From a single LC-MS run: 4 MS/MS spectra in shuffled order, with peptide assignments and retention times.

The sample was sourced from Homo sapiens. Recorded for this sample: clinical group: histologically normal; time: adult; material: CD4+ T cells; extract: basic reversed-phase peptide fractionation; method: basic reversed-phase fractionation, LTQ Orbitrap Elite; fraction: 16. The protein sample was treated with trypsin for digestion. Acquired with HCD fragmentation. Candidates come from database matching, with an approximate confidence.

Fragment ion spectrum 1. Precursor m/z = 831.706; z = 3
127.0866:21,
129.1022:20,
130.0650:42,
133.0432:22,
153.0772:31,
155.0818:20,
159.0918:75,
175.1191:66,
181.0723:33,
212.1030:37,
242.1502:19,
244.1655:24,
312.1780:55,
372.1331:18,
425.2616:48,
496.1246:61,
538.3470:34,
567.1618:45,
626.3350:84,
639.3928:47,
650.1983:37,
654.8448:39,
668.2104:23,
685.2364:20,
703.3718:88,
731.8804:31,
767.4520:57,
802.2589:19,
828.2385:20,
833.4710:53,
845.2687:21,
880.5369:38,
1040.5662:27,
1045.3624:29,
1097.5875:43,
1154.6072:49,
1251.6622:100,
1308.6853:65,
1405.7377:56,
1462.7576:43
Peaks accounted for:
1251.6622  y11
703.3718  y13^2
626.3350  y11^2
159.0918  Imm-W
175.1191  y1
1308.6853  y12
767.4520  y6
1405.7377  y13
312.1780  y2
1154.6072  y10
425.2616  y3
639.3928  y5
1462.7576  y14
1097.5875  y9
654.8448  y12^2
880.5369  y7
212.1030  internal GPG
538.3470  y4
181.0723  b1
153.0772  a1
731.8804  y14^2
1040.5662  y8
133.0432  Imm-C(cam)
127.0866  internal GP-CO
845.2687  b7
685.2364  b6
155.0818  internal GP
242.1502  internal LQ
372.1331  internal PGGC[Carbamidomethyl]
Candidate sequences:
1. [Carbamyl]-HGC[Carbamidomethyl]DATC[Carbamidomethyl]WGPGPGGC[Carbamidomethyl]LQTLLHR, firm, 99%
RT (min): 59.1

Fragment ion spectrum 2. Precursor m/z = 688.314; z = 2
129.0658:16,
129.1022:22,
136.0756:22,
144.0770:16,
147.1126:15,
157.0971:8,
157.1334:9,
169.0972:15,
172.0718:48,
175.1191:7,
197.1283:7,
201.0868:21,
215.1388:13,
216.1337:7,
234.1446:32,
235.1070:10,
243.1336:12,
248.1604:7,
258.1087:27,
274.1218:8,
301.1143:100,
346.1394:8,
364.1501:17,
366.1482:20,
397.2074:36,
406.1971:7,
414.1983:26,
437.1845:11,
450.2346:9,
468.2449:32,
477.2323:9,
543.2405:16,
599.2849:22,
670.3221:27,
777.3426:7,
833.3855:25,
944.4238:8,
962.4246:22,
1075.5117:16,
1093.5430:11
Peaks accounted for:
301.1143  b3
172.0718  b2
397.2074  y3
234.1446  y2
468.2449  y4
670.3221  y6
414.1983  b4
833.3855  y7
136.0756  Imm-Y
962.4246  y8
129.1022  y1-H2O
599.2849  y5
201.0868  internal AE
366.1482  internal YAM
364.1501  internal EYA
543.2405  b5
1075.5117  y9
144.0770  a2
147.1126  y1
215.1388  internal EI-CO
243.1336  internal EI
437.1845  internal YAMA
235.1070  internal YA
450.2346  y4-H2O
477.2323  internal IEYA
274.1218  internal AMA
944.4238  y8-H2O
346.1394  internal EYA-H2O
777.3426  b7
406.1971  internal IEY
216.1337  y2-H2O
Candidate sequences:
1. [Carbamyl]-GAEIEYAMAYSK, firm, 99%
RT (min): 59.7

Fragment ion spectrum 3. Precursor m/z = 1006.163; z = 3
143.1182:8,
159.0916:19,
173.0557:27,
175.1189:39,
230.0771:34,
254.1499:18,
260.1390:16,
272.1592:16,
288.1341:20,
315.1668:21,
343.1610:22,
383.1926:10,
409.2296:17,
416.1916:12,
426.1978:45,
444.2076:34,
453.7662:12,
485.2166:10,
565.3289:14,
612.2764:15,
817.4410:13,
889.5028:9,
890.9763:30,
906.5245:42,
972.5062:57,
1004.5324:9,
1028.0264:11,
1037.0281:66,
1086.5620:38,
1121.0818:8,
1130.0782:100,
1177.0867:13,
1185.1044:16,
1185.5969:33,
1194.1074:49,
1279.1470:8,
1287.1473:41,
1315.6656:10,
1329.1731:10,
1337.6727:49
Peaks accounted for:
1130.0782  y19^2
1037.0281  y17^2
972.5062  y16^2
1337.6727  y22^2
1194.1074  y20^2
426.1978  b4-H2O
906.5245  y7
1287.1473  y21^2
175.1189  y1
1086.5620  y18^2
230.0771  b2
444.2076  b4
1185.5969  y20-NH3^2
890.9763  y15^2
173.0557  b1
343.1610  b3
315.1668  a3
288.1341  internal TW
159.0916  Imm-W
254.1499  internal GIT-H2O
409.2296  y3
260.1390  internal TW-CO
1185.1044  y20-H2O^2
272.1592  internal GIT
612.2764  b5-H2O
565.3289  y4
817.4410  y14^2
453.7662  y7^2
416.1916  internal TWQ
1028.0264  y17-H2O^2
889.5028  y7-NH3
1004.5324  y8-NH3
1121.0818  y19-H2O^2
Candidate sequences:
1. [Carbamyl]-EGITWQSVEYFNNATIVDLVERPHR, good, 90%
RT (min): 75.1

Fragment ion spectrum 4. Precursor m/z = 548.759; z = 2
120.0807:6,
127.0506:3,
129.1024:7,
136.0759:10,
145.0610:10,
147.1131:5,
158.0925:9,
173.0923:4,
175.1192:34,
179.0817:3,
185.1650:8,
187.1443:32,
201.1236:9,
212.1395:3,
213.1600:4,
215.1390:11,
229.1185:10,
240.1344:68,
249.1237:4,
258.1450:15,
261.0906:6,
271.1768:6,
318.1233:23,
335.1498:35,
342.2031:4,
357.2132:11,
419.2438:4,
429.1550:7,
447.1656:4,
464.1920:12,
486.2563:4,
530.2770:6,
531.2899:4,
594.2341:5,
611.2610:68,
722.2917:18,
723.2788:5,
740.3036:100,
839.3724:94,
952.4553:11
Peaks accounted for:
740.3036  y5
839.3724  y6
240.1344  b2-H2O
611.2610  y4
335.1498  y2
175.1192  y1
318.1233  y2-NH3
722.2917  y5-H2O
258.1450  b2
464.1920  y3
952.4553  y7
357.2132  b3
229.1185  internal VE
145.0610  b1
158.0925  y1-NH3
201.1236  internal VE-CO
185.1650  internal IV-CO
120.0807  Imm-F
723.2788  y5-NH3
594.2341  y4-NH3
447.1656  y3-NH3
213.1600  internal IV
486.2563  b4
342.2031  internal IVE
Candidate sequences:
1. [Carbamyl]-TIVEFEC[Carbamidomethyl]R, firm, 99%
RT (min): 55.0